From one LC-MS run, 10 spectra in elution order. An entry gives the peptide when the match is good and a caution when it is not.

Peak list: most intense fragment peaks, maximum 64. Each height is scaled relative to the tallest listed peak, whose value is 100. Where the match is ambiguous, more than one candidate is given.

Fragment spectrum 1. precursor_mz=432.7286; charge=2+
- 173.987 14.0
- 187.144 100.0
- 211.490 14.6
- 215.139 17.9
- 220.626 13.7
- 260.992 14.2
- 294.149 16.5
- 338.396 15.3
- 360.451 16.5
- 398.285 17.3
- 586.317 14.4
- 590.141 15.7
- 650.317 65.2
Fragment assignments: 294.15 -> y2 | 650.32 -> y5 | 215.14 -> b2 | 586.32 -> y5-CH4SO | 187.14 -> a2
Putative IDs: {"TLENLM(+15.99)K": 0.90}

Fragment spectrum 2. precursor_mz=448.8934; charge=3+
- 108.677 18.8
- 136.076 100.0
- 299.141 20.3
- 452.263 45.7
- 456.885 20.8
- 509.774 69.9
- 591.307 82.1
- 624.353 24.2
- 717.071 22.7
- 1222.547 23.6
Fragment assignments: 452.26 -> y7^2+ | 509.77 -> y8^2+ | 591.31 -> y9^2+ | 624.35 -> y5-NH3 | 299.14 -> a2 | 136.08 -> Imm-Y
Putative IDs: {"YYDYVNRPVR": 0.90}

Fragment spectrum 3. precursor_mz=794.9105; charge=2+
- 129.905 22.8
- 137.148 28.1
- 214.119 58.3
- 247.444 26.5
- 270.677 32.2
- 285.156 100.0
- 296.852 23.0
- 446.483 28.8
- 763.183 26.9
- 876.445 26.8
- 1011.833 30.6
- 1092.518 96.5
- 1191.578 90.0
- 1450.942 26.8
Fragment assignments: 876.45 -> y9 | 1092.52 -> y11 | 1191.58 -> y12 | 214.12 -> b2 | 285.16 -> b3
Putative IDs: {"VNAIVTDLNDGSGSVK": 0.90}

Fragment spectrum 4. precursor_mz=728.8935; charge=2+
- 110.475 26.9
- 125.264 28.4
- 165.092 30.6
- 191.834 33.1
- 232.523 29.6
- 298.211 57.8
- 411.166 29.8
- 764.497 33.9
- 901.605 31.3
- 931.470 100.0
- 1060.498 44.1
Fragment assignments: 931.47 -> y9 | 1060.50 -> y10 | 298.21 -> b3
Putative IDs: {"IIAVEPASCPSLTR": 0.60, "none of these": 0.40}

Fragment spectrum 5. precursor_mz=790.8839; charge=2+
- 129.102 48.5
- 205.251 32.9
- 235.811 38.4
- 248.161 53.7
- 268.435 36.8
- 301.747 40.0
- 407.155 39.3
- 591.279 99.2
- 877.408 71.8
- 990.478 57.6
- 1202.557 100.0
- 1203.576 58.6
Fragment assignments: 248.16 -> y2 | 591.28 -> y5 | 877.41 -> b7 | 990.48 -> b8 | 1202.56 -> b10 | 129.10 -> y1-H2O
Putative IDs: {"ERIDSFELPDMTK": 0.90}

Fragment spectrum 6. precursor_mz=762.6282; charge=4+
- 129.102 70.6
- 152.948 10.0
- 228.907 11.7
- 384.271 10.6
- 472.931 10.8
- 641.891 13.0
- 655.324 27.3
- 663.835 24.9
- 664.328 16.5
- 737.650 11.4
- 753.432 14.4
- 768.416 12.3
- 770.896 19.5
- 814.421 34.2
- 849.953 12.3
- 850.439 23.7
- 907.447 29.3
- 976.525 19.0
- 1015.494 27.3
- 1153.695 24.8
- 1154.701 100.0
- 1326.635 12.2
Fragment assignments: 655.32 -> y5 | 663.84 -> y11^2+ | 770.90 -> y13^2+ | 814.42 -> y14^2+ | 849.95 -> y15^2+ | 907.45 -> y16^2+ | 1015.49 -> y18^2+
Putative IDs: {"LSKNQYNGIDTDASTISDDLKIHVEDR": 0.90}

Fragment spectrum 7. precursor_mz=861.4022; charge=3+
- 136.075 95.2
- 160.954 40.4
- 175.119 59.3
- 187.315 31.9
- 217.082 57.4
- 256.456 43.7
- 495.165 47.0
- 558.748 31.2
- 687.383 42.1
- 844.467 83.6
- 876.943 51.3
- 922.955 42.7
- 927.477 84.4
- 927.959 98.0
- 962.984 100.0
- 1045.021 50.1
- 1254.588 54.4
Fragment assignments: 175.12 -> y1 | 1254.59 -> y11 | 876.94 -> y16^2+ | 927.48 -> y17^2+ | 962.98 -> y18^2+ | 217.08 -> b2 | 495.17 -> b4 | 136.08 -> Imm-Y
Putative IDs: {"TDYDYATGTLNIVEKTAYSDGER": 0.90}

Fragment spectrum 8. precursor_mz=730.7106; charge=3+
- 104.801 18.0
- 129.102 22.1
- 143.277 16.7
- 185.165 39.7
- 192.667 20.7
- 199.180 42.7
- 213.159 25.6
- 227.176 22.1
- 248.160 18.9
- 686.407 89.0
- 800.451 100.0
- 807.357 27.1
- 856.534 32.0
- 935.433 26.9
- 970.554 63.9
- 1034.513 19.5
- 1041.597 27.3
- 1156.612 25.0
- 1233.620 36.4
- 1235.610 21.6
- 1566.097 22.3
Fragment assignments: 248.16 -> y2 | 686.41 -> y6 | 800.45 -> y7 | 970.55 -> y9 | 1041.60 -> y10 | 1156.61 -> y11 | 213.16 -> b2 | 935.43 -> b8 | 129.10 -> y1-H2O | 185.17 -> a2 | 199.18 -> int. IL-CO | 227.18 -> int. IL
Putative IDs: {"IVNMNYEAVDAGINPDILTK": 0.90}

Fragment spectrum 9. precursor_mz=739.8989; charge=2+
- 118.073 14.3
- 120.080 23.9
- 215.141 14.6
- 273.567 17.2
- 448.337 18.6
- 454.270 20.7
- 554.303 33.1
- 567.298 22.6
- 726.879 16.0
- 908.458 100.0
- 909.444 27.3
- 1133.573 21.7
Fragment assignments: 554.30 -> y4 | 908.46 -> y8 | 454.27 -> b5-H2O | 215.14 -> int. LT | 120.08 -> Imm-F
Putative IDs: {"SGLTLVPDAAPYFK": 0.60, "none of these": 0.40}

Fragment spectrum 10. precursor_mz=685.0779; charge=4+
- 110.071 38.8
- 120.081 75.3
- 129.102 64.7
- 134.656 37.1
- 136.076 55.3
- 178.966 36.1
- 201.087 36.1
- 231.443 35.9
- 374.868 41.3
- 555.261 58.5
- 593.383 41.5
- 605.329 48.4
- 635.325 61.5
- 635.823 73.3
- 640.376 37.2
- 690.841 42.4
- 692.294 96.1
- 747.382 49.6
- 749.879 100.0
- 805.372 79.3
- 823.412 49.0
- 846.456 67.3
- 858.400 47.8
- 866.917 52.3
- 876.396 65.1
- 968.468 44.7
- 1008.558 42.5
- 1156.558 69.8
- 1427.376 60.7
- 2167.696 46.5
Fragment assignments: 555.26 -> y4 | 1156.56 -> y10 | 635.33 -> y11^2+ | 749.88 -> y13^2+ | 823.41 -> y14^2+ | 866.92 -> y15^2+ | 692.29 -> b6 | 805.37 -> b7 | 876.40 -> b8 | 690.84 -> y12-NH3^2+ | 858.40 -> b8-H2O | 201.09 -> int. AE | 110.07 -> Imm-H | 120.08 -> Imm-F | 635.82 -> y11^2+ 13C
Putative IDs: {"KEGFDDIAESFTQICVAEKAHENR": 0.90}

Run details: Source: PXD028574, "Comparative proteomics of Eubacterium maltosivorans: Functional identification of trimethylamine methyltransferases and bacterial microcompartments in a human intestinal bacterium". The biological source of the sample is Eubacterium maltosivorans. Digestion was done with trypsin. Instrument and fragmentation method: Orbitrap Exploris 480, HCD.